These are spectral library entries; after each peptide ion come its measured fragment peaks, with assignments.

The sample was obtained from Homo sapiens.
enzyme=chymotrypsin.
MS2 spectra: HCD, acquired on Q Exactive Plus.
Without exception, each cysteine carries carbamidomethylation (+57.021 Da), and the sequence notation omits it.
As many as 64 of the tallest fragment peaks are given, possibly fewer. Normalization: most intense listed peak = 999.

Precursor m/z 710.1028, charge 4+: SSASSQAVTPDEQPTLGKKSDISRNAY
[101.071, 99] = immonium Q
[102.055, 69] = immonium E
[129.066, 67]
[129.102, 336]
[147.076, 166] = a2
[157.061, 134] = b2-H2O
[171.113, 90] = internal AV
[175.071, 161] = b2
[178.053, 367]
[183.076, 58]
[201.124, 63] = internal VT
[210.025, 999]
[212.021, 100]
[213.086, 121] = internal PD
[216.097, 87] = internal SQ
[228.097, 197] = b3-H2O
[238.056, 203]
[246.108, 82] = b3
[287.135, 99] = internal SQA
[333.141, 59] = b4
[342.129, 77] = internal PDE
[374.167, 68] = internal ASSQ
[384.152, 53]
[470.188, 126] = internal PDEQ
[517.282, 116] = y14(3+)
[571.235, 67]
[583.244, 87]
[601.255, 74] = b7-H2O
[619.266, 121] = b7
[619.826, 69] = y11(2+)
[667.668, 54]
[668.006, 94]
[672.849, 95]
[673.676, 563] = y18(3+)
[676.368, 50] = y12(2+)
[700.328, 55] = b8-H2O
[701.349, 75]
[707.358, 251] = y19(3+)
[723.380, 98] = y6
[726.893, 53] = y13(2+)
[754.875, 52]
[763.385, 503]
[763.886, 928]
[775.419, 596] = y14(2+)
[801.076, 60]
[830.944, 90] = y15-NH3(2+)
[839.452, 69] = y15(2+)
[895.477, 55]
[903.968, 166] = y16(2+)
[925.435, 110] = y8
[961.485, 109] = y17(2+)
[961.987, 154] = y17(2+) 13C
[1001.001, 58] = y18-H2O(2+)
[1001.496, 107] = y18-NH3(2+)
[1010.009, 825] = y18(2+)
[1053.526, 81] = y9
[1060.535, 352] = y19(2+)
[1110.074, 92] = y20(2+)
[1145.590, 65] = y21(2+)
[1183.542, 110]
[1184.536, 145]
[1284.589, 67]
[1285.589, 96]
[1549.826, 55] = y14
Certainty: 99%

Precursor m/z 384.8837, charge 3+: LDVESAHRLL
[101.071, 51]
[102.055, 92] = immonium E
[110.072, 67] = immonium H
[120.081, 382]
[127.087, 30]
[129.102, 230]
[132.102, 166] = y1
[136.076, 74]
[142.086, 40]
[159.077, 36] = internal SA
[159.091, 42]
[166.086, 148]
[169.097, 43]
[173.128, 35]
[174.040, 35]
[183.113, 153]
[183.149, 30]
[187.108, 999] = internal DV-CO
[187.144, 56]
[188.070, 49]
[194.031, 41]
[197.129, 41]
[199.071, 42]
[199.181, 54]
[201.123, 314] = a2
[212.140, 40]
[215.103, 329] = internal DV
[229.118, 210] = b2
[235.107, 68]
[251.102, 36]
[255.674, 55]
[263.138, 32]
[269.675, 112] = y4(2+)
[282.137, 32]
[323.002, 77]
[344.148, 71] = internal DVE
[347.685, 56]
[348.711, 201] = y6(2+)
[370.246, 35]
[395.222, 32]
[398.189, 63]
[401.287, 139] = y3
[404.227, 289] = y7-H2O(2+)
[413.175, 36]
[413.232, 141] = y7(2+)
[422.248, 33]
[440.735, 30]
[441.280, 49]
[444.757, 34]
[452.238, 42] = internal SAHR
[462.767, 127] = y8(2+)
[474.944, 32]
[476.791, 34]
[511.275, 40] = b9(2+)
[520.281, 227] = y9(2+)
[538.345, 324] = y4
[563.360, 34]
[581.279, 44]
[589.824, 45]
[609.384, 224] = y5
[637.399, 33]
[696.415, 734] = y6
[807.445, 110] = y7-H2O
[825.457, 564] = y7
Certainty: 99%

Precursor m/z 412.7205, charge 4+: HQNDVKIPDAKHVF
[110.072, 494] = immonium H
[120.081, 907] = immonium F
[129.102, 999]
[132.102, 37]
[136.076, 58]
[155.093, 67]
[166.086, 518] = y1
[169.134, 76]
[173.128, 72]
[182.081, 36]
[197.129, 45]
[197.165, 40]
[200.139, 60] = internal AK
[202.035, 37]
[207.113, 44]
[209.140, 40] = internal HV-CO
[213.087, 150] = internal PD
[228.171, 70] = internal VK
[229.154, 265]
[231.124, 164]
[237.135, 75] = internal HV
[242.185, 52] = internal KI
[249.098, 64] = b2-NH3
[255.145, 53]
[265.155, 55] = y2
[266.124, 158] = b2
[278.173, 44]
[301.176, 532] = y5(2+)
[310.679, 43]
[319.187, 82]
[324.678, 34]
[325.222, 40]
[337.197, 68] = internal AKH
[341.255, 40] = internal VKI
[362.156, 39] = b3-H2O
[380.167, 39] = b3
[402.214, 59] = y3
[404.228, 39]
[407.218, 121] = y7(2+)
[409.221, 115] = b7-H2O(2+)
[418.223, 201] = b7(2+)
[436.265, 108] = internal AKHV
[454.276, 78]
[455.268, 49]
[455.903, 50]
[490.806, 52]
[495.194, 467] = b4
[504.800, 205]
[524.264, 50] = b9(2+)
[527.804, 41] = y9(2+)
[530.303, 67] = y4
[531.265, 183]
[549.272, 37]
[566.263, 51]
[591.326, 52]
[594.263, 315] = b5
[644.350, 38]
[648.345, 135] = internal PDAKHV
[684.372, 83]
[701.403, 90]
[722.354, 136] = b6
[812.475, 70]
[813.424, 112] = y7
[817.430, 48] = b7-H2O
Certainty: 99%

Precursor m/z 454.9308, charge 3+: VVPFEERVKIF
[110.071, 26]
[118.621, 17]
[120.072, 18]
[120.081, 314] = immonium F
[129.102, 160]
[132.102, 22]
[136.076, 100]
[159.091, 46]
[165.055, 69]
[166.086, 207] = y1
[171.149, 999] = a2
[182.081, 124]
[188.071, 21]
[199.144, 286] = b2
[217.133, 345] = internal PF-CO
[228.170, 20] = internal VK
[245.128, 142] = internal PF
[246.125, 29]
[274.118, 66]
[277.118, 24] = internal FE
[279.170, 102] = y2
[324.861, 18]
[351.134, 28]
[373.548, 37]
[374.172, 39] = internal PFE
[383.266, 42]
[388.885, 334] = y9(3+)
[395.215, 19]
[396.241, 23] = y6(2+)
[407.265, 17] = y3
[437.759, 24]
[443.741, 325]
[451.758, 81] = y7-H2O(2+)
[460.762, 46] = y7(2+)
[486.286, 107]
[491.279, 145]
[500.284, 346]
[509.287, 66]
[513.313, 39] = internal ERVK
[534.296, 154] = y8(2+)
[559.821, 29]
[568.341, 22]
[568.842, 36]
[573.818, 18] = y9-H2O(2+)
[574.312, 24] = y9-NH3(2+)
[582.824, 382] = y9(2+)
[642.361, 90]
[659.313, 33] = internal PFEER
[662.432, 27] = y5
[727.443, 21]
[755.437, 50]
[758.378, 33] = internal PFEERV
[773.440, 22]
[775.407, 37]
[789.421, 113]
[791.479, 64] = y6
[884.492, 18]
[885.485, 18]
[886.475, 225]
[902.507, 67] = y7-H2O
[920.517, 244] = y7
[1050.561, 18] = y8-NH3
[1067.586, 242] = y8
[1069.571, 36]
Certainty: 99%